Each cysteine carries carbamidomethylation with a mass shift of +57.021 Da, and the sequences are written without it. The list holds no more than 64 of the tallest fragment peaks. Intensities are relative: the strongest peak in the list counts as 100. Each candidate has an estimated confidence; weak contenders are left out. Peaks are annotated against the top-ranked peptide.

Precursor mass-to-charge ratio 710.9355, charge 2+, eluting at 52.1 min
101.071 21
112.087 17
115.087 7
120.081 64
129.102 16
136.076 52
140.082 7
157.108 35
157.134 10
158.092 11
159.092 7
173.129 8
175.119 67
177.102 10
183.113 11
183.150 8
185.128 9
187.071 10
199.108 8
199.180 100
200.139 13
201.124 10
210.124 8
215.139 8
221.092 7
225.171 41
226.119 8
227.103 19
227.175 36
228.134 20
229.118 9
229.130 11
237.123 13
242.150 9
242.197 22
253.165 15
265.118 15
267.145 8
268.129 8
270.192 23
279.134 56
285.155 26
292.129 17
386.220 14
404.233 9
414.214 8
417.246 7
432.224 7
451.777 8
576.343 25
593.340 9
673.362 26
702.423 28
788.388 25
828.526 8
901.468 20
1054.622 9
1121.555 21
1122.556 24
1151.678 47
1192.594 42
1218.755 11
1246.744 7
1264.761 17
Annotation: 175.119 is y1 +R, 828.526 is y8, 1054.622 is y10 +PE, 1151.678 is y11 +P, 576.343 is y11^2, 1264.761 is y12 +L, 270.192 is b2 +RL, 593.340 is b5 +PPE, 1246.744 is b12, 157.108 is y1-18, 158.092 is y1-17, 229.130 is y2-17, 253.165 is b2-17, 451.777 is b8-18^2, 242.197 is a2, 1218.755 is a12, 702.423 is prec-17^2, 228.134 is int(GVA), 112.087 is immonium R-17
Candidate peptides:
1. RLPPELTIVGVAR [confident]
PTMs: none; Calculated mass: 1419.8562 Da; Error: +0.2 ppm; Observed mass: 1419.856 Da; Stretches of unproven order: P4-E5, L6-A12
Further peaks fit a co-eluting peptide: LIAGYLDQQLER [z=2] - 227.175 is b2, 417.246 is y3, 673.362 is y5, 788.388 is y6, 901.468 is y7, 1121.555 is y9, 1192.594 is y10

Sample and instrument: Sample species: Synechococcus elongatus PCC 7942 = FACHB-805. Recorded for this sample: strain: PCC 7942; material: isolated thylakoid membranes; genotype: wild type; medium: BG11; treatment: growth light (40 µmol photons m-2 s-1); time: 14 days. For digestion, trypsin was used. Measurements were performed with Q Exactive as the instrument.